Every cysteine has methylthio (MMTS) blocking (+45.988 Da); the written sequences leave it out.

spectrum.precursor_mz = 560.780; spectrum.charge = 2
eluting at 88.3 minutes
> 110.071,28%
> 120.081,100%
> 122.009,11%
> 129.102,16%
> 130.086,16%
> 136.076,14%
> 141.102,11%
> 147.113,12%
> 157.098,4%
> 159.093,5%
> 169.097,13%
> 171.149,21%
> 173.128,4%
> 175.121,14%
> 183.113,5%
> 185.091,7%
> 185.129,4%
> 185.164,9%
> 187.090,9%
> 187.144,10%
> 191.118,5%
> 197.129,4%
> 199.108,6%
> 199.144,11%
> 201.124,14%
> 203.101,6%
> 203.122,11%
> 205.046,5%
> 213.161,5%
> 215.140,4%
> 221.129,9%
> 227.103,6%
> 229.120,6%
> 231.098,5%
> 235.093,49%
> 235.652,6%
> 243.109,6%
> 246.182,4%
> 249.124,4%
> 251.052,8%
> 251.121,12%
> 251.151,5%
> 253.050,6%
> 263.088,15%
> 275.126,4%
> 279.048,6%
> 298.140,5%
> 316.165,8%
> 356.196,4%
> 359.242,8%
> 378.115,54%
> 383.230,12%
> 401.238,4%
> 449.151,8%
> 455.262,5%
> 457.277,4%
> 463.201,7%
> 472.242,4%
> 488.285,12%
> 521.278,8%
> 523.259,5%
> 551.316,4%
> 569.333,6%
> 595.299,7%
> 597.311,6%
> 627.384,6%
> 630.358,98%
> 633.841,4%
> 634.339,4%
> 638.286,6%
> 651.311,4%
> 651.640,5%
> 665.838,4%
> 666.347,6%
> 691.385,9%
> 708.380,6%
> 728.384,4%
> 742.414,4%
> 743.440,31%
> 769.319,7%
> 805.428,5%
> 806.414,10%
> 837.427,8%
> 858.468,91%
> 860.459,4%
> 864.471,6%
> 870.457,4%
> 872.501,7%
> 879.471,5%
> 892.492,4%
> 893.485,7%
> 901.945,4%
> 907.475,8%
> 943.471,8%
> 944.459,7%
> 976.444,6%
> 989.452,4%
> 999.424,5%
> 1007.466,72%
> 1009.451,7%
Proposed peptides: {"ICDIAAELAR": "secure"}
Modifications: only the fixed ones | Elemental formula: C46H81N13O15S2 | Calculated monoisotopic mass: 1119.5417 Da | Share of listed intensity explained: 39% | Backbone bonds with an ion: 7 of 9 | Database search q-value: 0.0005 | Order not shown by the fragments: L8-A9
Interpreted peaks: 175.121 [y1] | 235.093 [a2] | 263.088 [b2] | 359.242 [y3] | 378.115 [b3] | 449.151 [internal CDIA] | 488.285 [y4] | 630.358 [y6] | 743.440 [y7] | 858.468 [y8] | 989.452 [y9-H2O] | 1007.466 [y9]

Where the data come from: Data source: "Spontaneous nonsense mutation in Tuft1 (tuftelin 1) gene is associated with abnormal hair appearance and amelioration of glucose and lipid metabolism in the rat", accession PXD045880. Origin (species): Rattus norvegicus. The sample: strain: BXH6 recombinant inbred; material: liver; genotype: wild type. Enzyme used for proteolysis: trypsin. The mass spectrometer used was Orbitrap Exploris 480, with HCD as the fragmentation method.